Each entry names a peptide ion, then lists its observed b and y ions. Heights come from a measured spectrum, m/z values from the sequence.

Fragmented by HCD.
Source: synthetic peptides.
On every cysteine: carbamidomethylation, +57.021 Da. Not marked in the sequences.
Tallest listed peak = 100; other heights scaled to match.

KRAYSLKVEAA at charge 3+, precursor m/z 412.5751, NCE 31
161.092 79 y2
260.156 8 b4^2
285.203 6 b2
290.135 4 y3
303.672 9 b5^2
356.240 4 b3
359.211 8 y7^2
360.214 25 b6^2
424.261 57 b7^2
473.795 57 b8^2
517.298 34 y5
519.304 15 b4
538.317 66 b9^2
554.311 11 y10^2
573.835 59 b10^2
606.336 13 b5
630.382 11 y6
717.414 8 y7
719.420 100 b6
847.515 21 b7
946.583 4 b8

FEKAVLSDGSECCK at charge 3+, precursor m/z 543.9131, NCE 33
147.113 23 y1
277.118 17 b2
307.143 47 y2
342.128 5 y5^2
344.705 3 b6^2
370.639 3 y6^2
405.213 5 b3
467.174 71 y3
476.250 31 b4
575.319 65 b5
596.217 65 y4
677.310 5 y12^2
683.249 45 y5
688.403 21 b6
740.270 100 y6
775.435 11 b7
855.297 52 y7
942.329 54 y8

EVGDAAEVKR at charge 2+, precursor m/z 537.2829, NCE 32
175.119 18 y1
229.118 10 b2
301.685 4 y5^2
303.214 8 y2
337.203 18 y6^2
394.717 6 y7^2
401.167 2 b4
402.282 16 y3
423.227 24 y8^2
472.762 10 y9^2
531.325 27 y4
543.241 1 b6
602.362 43 y5
673.399 43 y6
788.426 13 y7
845.448 100 y8
944.516 2 y9

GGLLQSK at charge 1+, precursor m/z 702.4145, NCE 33
147.113 15 y1
228.134 100 b3
234.145 31 y2
341.218 53 b4
362.203 46 y3
469.277 11 b5
475.287 32 y4
556.309 6 b6
588.372 6 y5

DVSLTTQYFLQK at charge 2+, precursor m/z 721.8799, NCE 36
147.113 26 y1
215.103 100 b2
275.171 38 y2
302.135 62 b3
388.255 62 y3
415.219 3 b4
516.266 6 b5
535.324 65 y4
698.387 56 y5
826.446 24 y6
927.493 47 y7
1028.541 59 y8
1141.625 9 y9
1228.657 18 y10

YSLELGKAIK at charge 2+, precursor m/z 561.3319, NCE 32
147.113 51 y1
251.103 80 b2
260.197 13 y2
315.221 2 y6^2
331.234 21 y3
364.187 8 b3
379.742 6 y7^2
431.737 1 b8^2
436.284 66 y8^2
459.329 10 y4
479.800 70 y9^2
493.229 18 b4
516.350 77 y5
606.313 4 b5
629.434 97 y6
663.335 2 b6
758.477 100 y7
791.430 4 b7
862.467 19 b8
871.561 84 y8
958.593 62 y9
975.551 11 b9

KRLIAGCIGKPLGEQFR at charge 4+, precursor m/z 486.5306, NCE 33
175.119 18 y1
199.647 2 b3^2
225.627 1 y3^2
256.189 5 b4^2
285.203 4 b2
291.708 4 b5^2
320.219 10 b6^2
322.187 11 y2
382.221 1 y10^3
398.287 6 b3
398.910 7 b11^3
400.234 20 b7^2
423.727 73 y7^2
435.564 5 y11^3
436.604 3 b12^3
450.246 26 y3
456.776 4 b8^2
485.287 3 b9^2
487.775 13 y8^2
498.626 2 b14^3
511.371 15 b4
516.285 43 y9^2
541.312 1 b15^3
549.334 11 b10^2
572.827 35 y10^2
579.289 10 y4
582.409 17 b5
597.861 2 b11^2
605.673 7 y16^3
636.310 69 y5
639.430 16 b6
652.843 17 y11^2
681.353 27 y12^2
682.913 1 b13^2
716.872 11 y13^2
747.435 3 b14^2
749.394 22 y6
799.461 9 b7
846.447 100 y7
912.545 3 b8
969.566 5 b9
974.542 1 y8
1031.563 7 y9

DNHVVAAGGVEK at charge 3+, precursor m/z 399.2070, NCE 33
147.113 30 y1
188.116 2 y3^2
216.626 2 y4^2
245.137 1 y5^2
276.155 37 y2
280.656 2 y6^2
354.177 2 b7^2
367.136 100 b3
375.224 11 y3
432.245 23 y4
466.204 68 b4
483.772 7 y10^2
489.267 75 y5
560.304 41 y6
565.273 33 b5
631.341 24 y7
636.310 20 b6
730.409 1 y8

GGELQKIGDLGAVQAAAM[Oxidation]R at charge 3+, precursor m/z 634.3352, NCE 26
115.050 4 b2
175.119 4 y1
232.618 2 y4^2
244.093 10 b3
322.154 6 y2
332.166 16 y6^2
357.177 9 b4
381.700 17 y7^2
393.191 20 y3
417.219 2 y8^2
449.735 3 b9^2
464.229 46 y4
485.235 9 b5
502.271 2 y10^2
506.277 4 b10^2
534.788 18 b11^2
535.266 81 y5
570.306 32 b12^2
613.330 7 b6
619.841 11 b13^2
663.324 100 y6
683.870 7 b14^2
708.885 6 y14^2
719.388 12 b15^2
726.414 9 b7
754.907 2 b16^2
762.393 25 y7
772.914 9 y15^2
783.436 5 b8
829.456 6 y16^2
833.430 6 y8
890.451 12 y9
898.463 14 b9
1011.547 12 b10
1068.568 8 b11
1139.605 41 b12
1238.674 15 b13

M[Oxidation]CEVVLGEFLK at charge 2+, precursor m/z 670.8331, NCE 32
147.113 24 y1
260.197 19 y2
308.073 80 b2
407.265 29 y3
437.116 68 b3
536.184 38 b4
536.308 9 y4
593.329 73 y5
635.253 13 b5
706.413 87 y6
748.337 4 b6
805.482 100 y7
904.550 74 y8
934.401 5 b8
1033.593 55 y9
1193.623 18 y10

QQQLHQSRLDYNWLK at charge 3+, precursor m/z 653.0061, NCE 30
147.113 100 y1
257.124 20 b2
260.197 47 y2
385.183 13 b3
446.276 13 y3
597.817 27 y9^2
635.326 13 b5
661.846 47 y10^2
723.382 27 y5
730.376 93 y11^2
756.371 40 b12^2
786.918 53 y12^2
849.411 13 b13^2
850.947 67 y13^2
905.953 13 b14^2
914.976 13 y14^2

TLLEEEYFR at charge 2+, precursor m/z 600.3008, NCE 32
175.119 8 y1
215.139 72 b2
322.187 6 y2
328.223 6 b3
372.172 2 y5^2
457.266 1 b4
485.251 12 y3
493.235 2 y7^2
614.293 18 y4
743.336 45 y5
872.378 65 y6
985.463 100 y7
1098.547 2 y8

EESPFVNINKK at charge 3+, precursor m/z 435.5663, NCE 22
147.113 2 y1
259.092 2 b2
308.692 6 y5^2
358.227 6 y6^2
389.251 2 y3
431.761 16 y7^2
480.287 100 y8^2
502.335 2 y4
523.803 87 y9^2
588.325 3 y10^2
590.246 1 b5
616.378 7 y5
715.446 3 y6
862.515 2 y7

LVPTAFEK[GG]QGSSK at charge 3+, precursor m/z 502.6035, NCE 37
147.113 100 y1
213.160 48 b2
234.145 48 y2
321.177 26 y3
378.198 67 y4
506.257 52 y5
512.757 14 y8^2
647.325 29 y11^2
748.395 64 y6
877.437 42 y7
1024.506 55 y8
1095.543 64 y9
1196.591 50 y10